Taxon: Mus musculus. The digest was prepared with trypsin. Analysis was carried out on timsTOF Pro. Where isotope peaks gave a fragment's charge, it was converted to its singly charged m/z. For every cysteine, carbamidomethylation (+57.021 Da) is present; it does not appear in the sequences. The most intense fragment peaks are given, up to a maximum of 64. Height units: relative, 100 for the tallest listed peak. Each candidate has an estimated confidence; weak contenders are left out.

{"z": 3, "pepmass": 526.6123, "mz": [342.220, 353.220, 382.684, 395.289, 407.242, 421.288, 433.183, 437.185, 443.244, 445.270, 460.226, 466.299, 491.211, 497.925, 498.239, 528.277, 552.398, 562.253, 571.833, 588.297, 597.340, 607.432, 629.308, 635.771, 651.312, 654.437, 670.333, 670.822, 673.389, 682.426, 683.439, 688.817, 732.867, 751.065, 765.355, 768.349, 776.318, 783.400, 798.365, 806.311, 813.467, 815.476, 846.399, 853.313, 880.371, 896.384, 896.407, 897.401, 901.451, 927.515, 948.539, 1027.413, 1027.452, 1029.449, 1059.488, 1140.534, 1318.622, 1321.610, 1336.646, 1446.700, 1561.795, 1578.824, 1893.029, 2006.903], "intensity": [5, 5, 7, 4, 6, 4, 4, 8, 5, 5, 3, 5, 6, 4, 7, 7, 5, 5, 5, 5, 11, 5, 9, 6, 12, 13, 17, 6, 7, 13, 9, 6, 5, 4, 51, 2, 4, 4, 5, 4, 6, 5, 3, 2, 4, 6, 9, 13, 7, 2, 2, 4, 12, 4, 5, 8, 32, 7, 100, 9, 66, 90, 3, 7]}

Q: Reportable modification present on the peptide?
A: Yes. Modification(s): hydroxyisobutyrylation on K9 and oxidation on M10.

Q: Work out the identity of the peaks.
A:
mz,ion
437.19,y3
651.31,y4
765.36,y5
896.41,y6
1027.45,y7
1140.53,y8
1336.65,y10
732.87,y11 2+
682.43,b6
813.47,b7
407.24,b7 2+
927.52,b8
562.25,y8-NH3 2+
1318.62,y10-H2O
1446.70,y11-H2O
421.29,b4-NH3
654.44,a6
460.23,internal-MNK(+86.04)

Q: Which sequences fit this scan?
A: IKPVLMMNK(+86.04)M(+15.99)DR
Conf.: high, 90%
Lower-ranked matches: none in contention